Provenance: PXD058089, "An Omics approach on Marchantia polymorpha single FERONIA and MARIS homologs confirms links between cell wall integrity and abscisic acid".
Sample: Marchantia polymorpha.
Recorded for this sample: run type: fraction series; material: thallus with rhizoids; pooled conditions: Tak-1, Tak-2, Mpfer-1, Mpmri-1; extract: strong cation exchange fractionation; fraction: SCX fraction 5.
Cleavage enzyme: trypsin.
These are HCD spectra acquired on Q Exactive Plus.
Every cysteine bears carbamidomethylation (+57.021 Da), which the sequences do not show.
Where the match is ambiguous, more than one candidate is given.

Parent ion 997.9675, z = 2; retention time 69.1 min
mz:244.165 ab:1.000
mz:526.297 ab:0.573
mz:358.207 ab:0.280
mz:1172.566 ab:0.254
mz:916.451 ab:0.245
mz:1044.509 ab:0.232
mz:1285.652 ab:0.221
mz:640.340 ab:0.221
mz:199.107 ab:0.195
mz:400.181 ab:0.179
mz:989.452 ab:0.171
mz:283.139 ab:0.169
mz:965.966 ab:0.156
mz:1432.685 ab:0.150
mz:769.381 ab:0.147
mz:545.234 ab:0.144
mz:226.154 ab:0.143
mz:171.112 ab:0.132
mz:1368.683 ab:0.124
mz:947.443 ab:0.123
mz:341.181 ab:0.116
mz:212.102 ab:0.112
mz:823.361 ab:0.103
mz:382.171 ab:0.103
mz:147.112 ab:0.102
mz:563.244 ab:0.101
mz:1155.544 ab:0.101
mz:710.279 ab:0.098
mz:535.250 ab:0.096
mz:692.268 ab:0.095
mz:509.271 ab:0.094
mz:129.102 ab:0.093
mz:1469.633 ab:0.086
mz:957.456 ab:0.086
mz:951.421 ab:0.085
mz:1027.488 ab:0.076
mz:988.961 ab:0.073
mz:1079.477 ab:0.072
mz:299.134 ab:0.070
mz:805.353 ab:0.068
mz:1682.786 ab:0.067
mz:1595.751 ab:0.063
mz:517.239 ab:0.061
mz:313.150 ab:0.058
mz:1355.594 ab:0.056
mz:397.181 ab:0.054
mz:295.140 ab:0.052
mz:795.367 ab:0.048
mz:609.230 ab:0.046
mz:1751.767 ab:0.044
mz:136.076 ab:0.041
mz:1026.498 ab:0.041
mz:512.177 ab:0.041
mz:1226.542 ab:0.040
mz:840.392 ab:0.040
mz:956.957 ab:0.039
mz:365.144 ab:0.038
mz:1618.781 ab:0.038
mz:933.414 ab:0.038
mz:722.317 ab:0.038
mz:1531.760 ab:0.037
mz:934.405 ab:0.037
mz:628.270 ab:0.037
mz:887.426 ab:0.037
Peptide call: TPNSYM[Oxidation]LQQFENPANPK (99%)
Modified residues: oxidation on M6
Calculated monoisotopic mass: 1993.9204 Da
Precursor mass error: +0.0 ppm
Share of listed intensity explained: 97%
Source protein: Cysteine synthase (AXG93_4510s1100, A0A176WGR1)
Neutral mass: 1993.920 Da
Peak annotations: 244.165 y2; 526.297 y5; 358.207 y3; 1172.566 y10; 916.451 y8; 1044.509 y9; 1285.652 y11; 640.340 y6; 199.107 b2; 400.181 b4; 989.452 p-17(2+); 283.139 internal-NPA; 965.966 p-64(2+); 1432.685 y12; 769.381 y7; 545.234 b5-18; 226.154 y2-18; 171.112 a2; 1368.683 y12-64; 947.443 y16(2+); 341.181 y3-17; 212.102 internal-PN; 823.361 b7; 382.171 b4-18; 147.112 y1; 563.244 b5; 1155.544 y10-17; 710.279 b6; 535.250 a5; 692.268 b6-18; 509.271 y5-17; 129.102 y1-18; 1469.633 b12; 951.421 b8; 1027.488 y9-17; 988.961 p-18(2+); 1079.477 b9; 299.134 internal-PNS; 805.353 b7-18; 1682.786 y14; 1595.751 y13; 517.239 internal-M[Oxidation]LQQ; 313.150 b3; 1355.594 b11; 397.181 internal-NPAN; 295.140 b3-18; 795.367 a7; 609.230 internal-PNSYM[Oxidation]; 1751.767 b15; 136.076 imm(Y); 1026.498 y9-18; 512.177 internal-NSYM[Oxidation]; 1226.542 b10; 365.144 internal-NSY; 1618.781 y14-64; 933.414 b8-18; 722.317 internal-PNSYM[Oxidation]L; 1531.760 y13-64; 887.426 b8-64